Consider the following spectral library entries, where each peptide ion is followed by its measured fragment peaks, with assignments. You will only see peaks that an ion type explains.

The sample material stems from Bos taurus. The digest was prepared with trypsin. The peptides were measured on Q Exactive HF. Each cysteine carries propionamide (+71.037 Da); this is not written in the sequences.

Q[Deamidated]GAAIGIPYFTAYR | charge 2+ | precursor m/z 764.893
120.081;0.234 = Imm-F,136.075;0.095 = Imm-Y,175.119;0.101 = y1,187.072;0.065 = b2,200.103;0.048 = internal GAA,240.097;0.073 = b3-H2O,
242.150;0.068 = internal AIG,258.108;0.150 = b3,311.134;0.150 = b4-H2O,313.187;0.048 = internal GAAI,329.146;0.222 = b4,424.220;0.056 = b5-H2O,
481.237;0.113 = b6-H2O,499.252;0.075 = b6,755.894;0.070 = prec-H2O^2,917.448;1.000 = y7,1087.557;0.567 = y9,1200.641;0.200 = y10
Certainty: very strong